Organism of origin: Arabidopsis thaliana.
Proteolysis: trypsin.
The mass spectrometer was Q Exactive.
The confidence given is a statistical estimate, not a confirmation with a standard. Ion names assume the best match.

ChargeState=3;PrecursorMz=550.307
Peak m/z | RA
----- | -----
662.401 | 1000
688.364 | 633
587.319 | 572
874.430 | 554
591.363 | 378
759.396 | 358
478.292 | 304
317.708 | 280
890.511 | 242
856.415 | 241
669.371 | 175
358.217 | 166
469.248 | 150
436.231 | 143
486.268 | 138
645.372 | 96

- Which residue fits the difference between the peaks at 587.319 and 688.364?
  The separation is 101.045, consistent with threonine (T) at residue mass 101.048.

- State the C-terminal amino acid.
  That is lysine (K).

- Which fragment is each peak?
  436.231	int HNLA
486.268	y4
587.319	y5
591.363	b5
645.372	b6-NH3
662.401	b6
688.364	y6
759.396	y7
856.415	y8-H2O
874.430	y8
890.511	b8

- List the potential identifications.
  LIHNLAIDATTQNPK (secure)